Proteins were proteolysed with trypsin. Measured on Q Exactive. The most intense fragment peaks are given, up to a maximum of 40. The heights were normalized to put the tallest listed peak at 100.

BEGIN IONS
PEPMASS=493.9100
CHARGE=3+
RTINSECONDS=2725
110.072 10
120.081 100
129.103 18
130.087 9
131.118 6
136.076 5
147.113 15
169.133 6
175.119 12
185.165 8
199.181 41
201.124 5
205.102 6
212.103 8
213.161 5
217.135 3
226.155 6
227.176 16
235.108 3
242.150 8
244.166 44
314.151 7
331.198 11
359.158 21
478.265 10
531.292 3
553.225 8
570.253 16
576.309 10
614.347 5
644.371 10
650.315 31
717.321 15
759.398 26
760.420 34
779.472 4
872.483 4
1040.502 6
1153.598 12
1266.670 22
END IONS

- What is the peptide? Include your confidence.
  - KDDPNFLGDFSPK (99%)

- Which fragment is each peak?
  120.08 -> immonium F, 244.17 -> y2, 650.32 -> y6, 359.16 -> b3, 129.10 -> y1-H2O, 570.25 -> b5, 717.32 -> b6, 147.11 -> y1, 331.20 -> y3, 478.27 -> y4, 130.09 -> y1-NH3, 553.23 -> b5-NH3, 212.10 -> internal PN, 226.16 -> y2-H2O, 235.11 -> internal FS
Probably co-isolated: IIDLENIR (2+), giving 175.12 -> y1, 227.18 -> b2, 531.29 -> y4, 644.37 -> y5, 759.40 -> y6, 872.48 -> y7